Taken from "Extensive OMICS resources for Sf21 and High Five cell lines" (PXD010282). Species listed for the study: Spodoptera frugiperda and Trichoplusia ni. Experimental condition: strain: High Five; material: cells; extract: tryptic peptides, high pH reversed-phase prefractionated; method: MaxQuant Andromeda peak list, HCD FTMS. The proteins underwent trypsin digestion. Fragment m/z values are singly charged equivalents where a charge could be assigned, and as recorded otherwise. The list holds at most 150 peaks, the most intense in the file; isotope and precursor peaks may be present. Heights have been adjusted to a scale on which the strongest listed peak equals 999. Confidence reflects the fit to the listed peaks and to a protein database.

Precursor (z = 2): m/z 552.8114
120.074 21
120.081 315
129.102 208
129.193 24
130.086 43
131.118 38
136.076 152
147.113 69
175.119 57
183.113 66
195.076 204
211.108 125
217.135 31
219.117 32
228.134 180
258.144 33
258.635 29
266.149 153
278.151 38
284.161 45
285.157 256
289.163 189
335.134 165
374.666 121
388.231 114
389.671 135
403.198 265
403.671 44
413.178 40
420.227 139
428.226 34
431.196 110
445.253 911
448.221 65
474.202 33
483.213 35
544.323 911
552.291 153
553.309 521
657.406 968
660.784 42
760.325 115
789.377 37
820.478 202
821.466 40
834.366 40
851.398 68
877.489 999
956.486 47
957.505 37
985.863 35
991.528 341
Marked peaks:
877.489 → y9
657.406 → y7
445.253 → y5
544.323 → y6
991.528 → y10
285.157 → b3
289.163 → y3
228.134 → b2
335.134 → int NGY
136.076 → imm(Y)
420.227 → a4
211.108 → b2-NH3
388.231 → y4
431.196 → b4-NH3
448.221 → b4
175.119 → y1
428.226 → y5-NH3
Peptide candidates:
1) LNGYLVGVGGR	high
Monoisotopic mass: 1103.6087 Da; Intensity explained: 63%; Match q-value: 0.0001; Taxon: Trichoplusia ni; Precursor neutral mass: 1103.608 Da